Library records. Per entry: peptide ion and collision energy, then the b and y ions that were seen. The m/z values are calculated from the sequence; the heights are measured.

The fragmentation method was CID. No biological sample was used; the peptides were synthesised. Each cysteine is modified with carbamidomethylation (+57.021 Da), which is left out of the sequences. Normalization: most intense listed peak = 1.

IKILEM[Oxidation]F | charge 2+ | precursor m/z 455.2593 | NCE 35
{166.086, 0.310} y1
{242.186, 0.450} b2
{299.202, 0.010} b5 2+
{313.122, 0.360} y2
{355.270, 0.160} b3
{372.720, 0.520} b6 2+
{398.717, 0.040} y6 2+
{442.164, 0.680} y3
{468.354, 0.540} b4
{555.248, 0.120} y4
{597.397, 0.310} b5
{668.332, 1.000} y5
{744.432, 0.490} b6
{796.427, 0.120} y6

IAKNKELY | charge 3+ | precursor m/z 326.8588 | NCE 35
{157.115, 0.020} b3 2+
{182.081, 0.070} y1
{185.128, 0.020} b2
{313.223, 0.010} b3
{342.706, 0.010} b6 2+
{397.724, 0.090} y6 2+
{399.248, 0.060} b7 2+
{424.208, 0.080} y3
{433.243, 1.000} y7 2+

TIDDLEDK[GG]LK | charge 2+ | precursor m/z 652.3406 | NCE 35
{215.139, 0.130} b2
{260.197, 0.030} y2
{330.166, 0.080} b3
{430.248, 0.040} y6 2+
{445.193, 0.100} b4
{487.761, 0.010} y7 2+
{502.335, 0.170} y3
{545.275, 0.510} y8 2+
{558.277, 0.080} b5
{601.817, 0.060} y9 2+
{617.362, 0.300} y4
{687.320, 0.050} b6
{746.404, 0.490} y5
{802.346, 0.090} b7
{859.488, 0.190} y6
{974.515, 0.230} y7
{1044.484, 0.060} b8
{1089.542, 1.000} y8
{1157.568, 0.190} b9

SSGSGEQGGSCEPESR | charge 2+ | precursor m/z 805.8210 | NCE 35
{262.151, 0.100} y2
{319.125, 0.020} b4
{391.194, 0.030} y3
{488.246, 1.000} y4
{489.701, 0.150} y9 2+
{505.189, 0.050} b6
{553.730, 0.030} y10 2+
{617.289, 0.220} y5
{618.251, 0.030} y11 2+
{633.247, 0.110} b7
{646.762, 0.070} y12 2+
{690.269, 0.170} b8
{718.789, 0.440} y14 2+
{747.290, 0.060} b9
{762.305, 0.050} y15 2+
{777.320, 0.290} y6
{834.322, 0.030} b10
{864.352, 0.280} y7
{921.373, 0.290} y8
{978.395, 0.960} y9
{994.353, 0.030} b11
{1106.453, 0.550} y10
{1123.396, 0.580} b12
{1235.496, 0.090} y11
{1292.517, 0.090} y12
{1349.491, 0.070} b14
{1379.549, 0.010} y13
{1436.571, 0.070} y14

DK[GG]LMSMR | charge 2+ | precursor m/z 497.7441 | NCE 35
{175.119, 0.080} y1
{262.620, 0.020} y4 2+
{306.159, 0.110} y2
{319.162, 0.010} y5 2+
{345.168, 0.080} b5 2+
{358.172, 0.230} b2
{393.191, 0.450} y3
{410.688, 0.040} b6 2+
{440.231, 1.000} y6 2+
{471.256, 0.370} b3
{524.232, 0.540} y4
{602.297, 0.240} b4
{637.316, 0.940} y5
{689.329, 0.070} b5
{820.369, 0.060} b6

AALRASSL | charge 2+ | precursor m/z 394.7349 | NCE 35
{132.102, 0.190} y1
{143.081, 0.170} b2
{219.134, 0.410} y2
{256.166, 0.050} b3
{285.672, 0.020} b6 2+
{306.166, 0.090} y3
{323.698, 0.190} y6 2+
{329.188, 0.130} b7 2+
{359.216, 0.110} y7 2+
{377.203, 1.000} y4
{412.267, 0.180} b4
{483.304, 0.130} b5
{533.304, 0.200} y5
{570.336, 0.610} b6
{646.388, 0.750} y6
{657.368, 0.600} b7
{717.425, 0.040} y7

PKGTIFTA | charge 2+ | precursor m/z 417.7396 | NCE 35
{191.103, 0.597} y2
{226.155, 0.129} b2
{249.158, 0.194} b5 2+
{322.692, 0.032} b6 2+
{338.171, 0.323} y3
{373.216, 0.564} b7 2+
{384.224, 0.048} b4
{451.255, 0.016} y4
{497.308, 0.468} b5
{609.324, 0.097} y6
{644.377, 1.000} b6
{737.419, 0.048} y7
{745.424, 0.177} b7

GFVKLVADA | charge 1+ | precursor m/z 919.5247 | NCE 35
{304.166, 0.020} b3
{375.187, 0.010} y4
{432.261, 0.040} b4
{488.271, 0.030} y5
{545.345, 0.250} b5
{616.366, 0.180} y6
{644.413, 0.710} b6
{715.435, 0.710} y7
{830.477, 1.000} b8
{862.503, 0.030} y8

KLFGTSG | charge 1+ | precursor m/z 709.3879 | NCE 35
{242.186, 0.080} b2
{264.119, 0.080} y3
{321.140, 0.060} y4
{389.255, 0.450} b3
{446.276, 0.390} b4
{468.209, 0.920} y5
{547.324, 1.000} b5
{581.293, 0.750} y6
{634.356, 0.790} b6